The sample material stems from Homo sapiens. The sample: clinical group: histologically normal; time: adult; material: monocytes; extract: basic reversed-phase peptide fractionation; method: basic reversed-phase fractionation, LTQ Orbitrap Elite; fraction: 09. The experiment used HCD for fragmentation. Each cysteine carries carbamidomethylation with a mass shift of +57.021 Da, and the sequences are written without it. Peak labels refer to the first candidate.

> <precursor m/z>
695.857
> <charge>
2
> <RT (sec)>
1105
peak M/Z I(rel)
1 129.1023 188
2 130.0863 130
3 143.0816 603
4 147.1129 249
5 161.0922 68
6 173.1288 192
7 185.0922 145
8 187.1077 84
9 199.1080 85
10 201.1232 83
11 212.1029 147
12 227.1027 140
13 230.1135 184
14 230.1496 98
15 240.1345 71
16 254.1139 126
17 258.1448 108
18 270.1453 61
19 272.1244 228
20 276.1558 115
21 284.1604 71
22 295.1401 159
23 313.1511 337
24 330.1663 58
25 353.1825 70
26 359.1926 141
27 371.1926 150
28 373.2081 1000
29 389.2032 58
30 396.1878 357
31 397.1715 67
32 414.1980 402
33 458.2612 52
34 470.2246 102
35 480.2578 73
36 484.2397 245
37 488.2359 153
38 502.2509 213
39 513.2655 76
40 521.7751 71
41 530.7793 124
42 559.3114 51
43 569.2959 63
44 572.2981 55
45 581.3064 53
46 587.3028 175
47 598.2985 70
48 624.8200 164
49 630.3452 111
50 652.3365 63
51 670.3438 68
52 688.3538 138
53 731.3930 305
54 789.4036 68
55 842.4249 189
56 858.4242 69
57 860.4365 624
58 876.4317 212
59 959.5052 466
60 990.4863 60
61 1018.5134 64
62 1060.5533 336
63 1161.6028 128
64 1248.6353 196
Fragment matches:
m/z 147.1129: y1 +K
m/z 276.1558: y2 +E
m/z 373.2081: y3 +P
m/z 502.2509: y4 +E
m/z 630.3452: y5 +K
m/z 731.3930: y6 +T
m/z 860.4365: y7 +E
m/z 959.5052: y8 +V
m/z 480.2578: y8++
m/z 1060.5533: y9 +T
m/z 530.7793: y9++
m/z 1161.6028: y10 +T
m/z 581.3064: y10++
m/z 1248.6353: y11 +S
m/z 624.8200: y11++
m/z 143.0816: b1 +(carb)-V
m/z 230.1135: b2 +S
m/z 1018.5134: b9
m/z 129.1023: y1-H2O
m/z 130.0863: y1-NH3
m/z 258.1448: y2-H2O
m/z 484.2397: y4-H2O
m/z 842.4249: y7-H2O
m/z 521.7751: y9-H2O++
m/z 572.2981: y10-H2O++
m/z 212.1029: b2-H2O
m/z 313.1511: b3-H2O
m/z 414.1980: b4-H2O
m/z 513.2655: b5-H2O
m/z 173.1288: internal-TV-CO
m/z 199.1080: internal-EP-CO
m/z 201.1232: internal-TV
m/z 227.1027: internal-EP
m/z 230.1496: internal-TK
m/z 330.1663: internal-TVE
m/z 359.1926: internal-ETK
m/z 389.2032: internal-STTV
m/z 458.2612: internal-VETK
m/z 488.2359: internal-ETKE
Top candidate: (carb)-VSTTVETKEPEK (prob. 99%)
Backbone bonds with an ion: 11 of 11
Source protein: Rab GDP dissociation inhibitor beta (GDI2, P50395)
Taxon: Homo sapiens
Observed mass: 1389.699 Da
Order taken from the database: none